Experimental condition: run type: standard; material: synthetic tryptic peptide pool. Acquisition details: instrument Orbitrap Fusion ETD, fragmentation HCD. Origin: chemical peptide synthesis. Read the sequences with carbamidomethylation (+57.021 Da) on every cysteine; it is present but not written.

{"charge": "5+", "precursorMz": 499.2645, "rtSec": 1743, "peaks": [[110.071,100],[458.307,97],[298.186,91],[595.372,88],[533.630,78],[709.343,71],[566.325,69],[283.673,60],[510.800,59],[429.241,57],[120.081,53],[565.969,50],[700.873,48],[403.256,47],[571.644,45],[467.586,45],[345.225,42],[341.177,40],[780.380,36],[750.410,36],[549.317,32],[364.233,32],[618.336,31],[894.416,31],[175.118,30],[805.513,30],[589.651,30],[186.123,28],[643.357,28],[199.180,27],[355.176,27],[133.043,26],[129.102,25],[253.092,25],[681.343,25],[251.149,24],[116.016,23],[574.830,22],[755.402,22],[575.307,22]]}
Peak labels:
175.12  y1
345.23  y3
458.31  y4
595.37  y5
298.19  y5(2+)
805.51  y7
403.26  y7(2+)
510.80  y10(2+)
574.83  y11(2+)
643.36  y12(2+)
429.24  y12(3+)
700.87  y13(2+)
467.59  y13(3+)
750.41  y14(2+)
533.63  y15(3+)
571.64  y16(3+)
364.23  b3
549.32  b6
709.34  b7
355.18  b7(2+)
780.38  b8
894.42  b9
566.33  y11-NH3(2+)
199.18  a2
681.34  a7
251.15  int IH
253.09  int DH
110.07  immonium H
133.04  immonium C(cam)
Proposed peptide: LIHAGGCANVVDHQGASPLHLAVR
Est. probability: 99%
Alternatives: none found
Calculated monoisotopic mass: 2491.2866 Da
Precursor mass error: -0.2 ppm
Intensity explained: 78%
Bond coverage: 15 of 23
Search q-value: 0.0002
Neutral mass: 2491.286 Da
Specificity: one end was not made by the enzyme
Residues whose order the peaks leave open: L1-H3, A4-G6, G15-S17, P18-L19, A22-V23